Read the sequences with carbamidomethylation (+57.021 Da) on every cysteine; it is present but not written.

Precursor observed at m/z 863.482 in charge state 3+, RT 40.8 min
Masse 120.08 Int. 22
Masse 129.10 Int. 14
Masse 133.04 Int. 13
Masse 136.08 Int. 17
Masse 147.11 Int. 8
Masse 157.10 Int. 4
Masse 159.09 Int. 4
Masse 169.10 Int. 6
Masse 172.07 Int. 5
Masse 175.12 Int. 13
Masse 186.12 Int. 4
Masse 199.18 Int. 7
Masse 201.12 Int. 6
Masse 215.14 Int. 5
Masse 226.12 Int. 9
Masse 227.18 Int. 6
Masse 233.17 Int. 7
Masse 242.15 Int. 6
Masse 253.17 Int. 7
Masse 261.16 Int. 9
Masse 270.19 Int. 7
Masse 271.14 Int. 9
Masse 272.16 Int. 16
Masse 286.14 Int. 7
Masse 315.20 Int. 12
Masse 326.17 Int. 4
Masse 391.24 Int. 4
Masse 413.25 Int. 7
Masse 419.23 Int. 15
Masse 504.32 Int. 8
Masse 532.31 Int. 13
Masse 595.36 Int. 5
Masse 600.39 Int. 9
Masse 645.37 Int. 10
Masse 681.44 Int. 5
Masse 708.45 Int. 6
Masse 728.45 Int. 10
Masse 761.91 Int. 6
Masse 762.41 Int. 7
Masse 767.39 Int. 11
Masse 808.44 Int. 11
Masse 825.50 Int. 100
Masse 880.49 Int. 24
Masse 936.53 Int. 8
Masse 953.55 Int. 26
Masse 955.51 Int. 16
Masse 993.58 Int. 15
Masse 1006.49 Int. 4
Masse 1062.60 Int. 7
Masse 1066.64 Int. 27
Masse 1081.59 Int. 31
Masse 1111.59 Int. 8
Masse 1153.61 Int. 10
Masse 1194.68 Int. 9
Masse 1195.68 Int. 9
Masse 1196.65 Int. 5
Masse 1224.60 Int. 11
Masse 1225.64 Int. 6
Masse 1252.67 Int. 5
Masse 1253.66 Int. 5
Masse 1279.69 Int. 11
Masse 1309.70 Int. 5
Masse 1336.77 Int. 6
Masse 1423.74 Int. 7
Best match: LRPEVLGDICVGNVLQPGAGALIAR
Match confidence: 0.99
Mods: only the fixed ones
Formula: C113H194N34O33S
Calculated mass: 2587.4268 Da
Intensity explained: 56%
Backbone bonds with an ion: 15 of 24
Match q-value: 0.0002
Organism: Gallus gallus
Precursor neutral mass: 2587.424 Da
Residues the ladder does not order: L1-R2, P3-V5, G7-D8, G18-A19, G20-A24
Explained peaks: 175.12: y1+ +R, 600.39: y6+, 728.45: y8+ +GA, 825.50: y9+ +P, 413.25: y9++, 953.55: y10+ +Q, 1066.64: y11+ +L, 1336.77: y14+ +GNV, 270.19: b2+ +LR, 595.36: b5+ +PEV, 708.45: b6+ +L, 880.49: b8+ +GD, 993.58: b9+ +I, 1153.61: b10+ +C, 1252.67: b11+ +V, 1309.70: b12+ +G, 1423.74: b13+ +N, 761.91: b14++ +V, 936.53: y10-NH3+, 253.17: b2-NH3+, 129.10: int(VG-CO), 157.10: int(VG), 172.07: int(GN), 199.18: int(LI-CO), 226.12: int(QP), 227.18: int(LI), 242.15: int(LQ), 271.14: int(VGN), 286.14: int(LGD), 326.17: int(PEV), 133.04: imm(C(cam)), 762.41: b14++ isotope
Probable second peptide in the scan: TGIFILPSDTPVGIPAK, charge 2, m/z 863.49; its peaks: 147.11: y1+, 272.16: b3+, 315.20: y3+, 419.23: b4+, 532.31: b5+, 1081.59: y11+, 1194.68: y12+

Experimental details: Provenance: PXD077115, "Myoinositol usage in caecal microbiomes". Sample organism: Gallus gallus. Culture cell pellets washed in PBS, lysed in SDS buffer, SDS-PAGE with in-gel trypsin digestion, C18 stage-tip cleanup; label-free LC-MS/MS on Orbitrap; protein-SIP analysis with Sipros4. Sample conditions: material: enrichment culture cell pellet from caecal digesta; treatment: 13C-labelled myo-inositol, 1 mM; dose: 1 mM; time: 8 hour incubation; medium: anaerobic minimal medium, 39 °C. The peptides result from digestion with trypsin. Fragmentation was carried out by HCD, with Q Exactive HF as the instrument.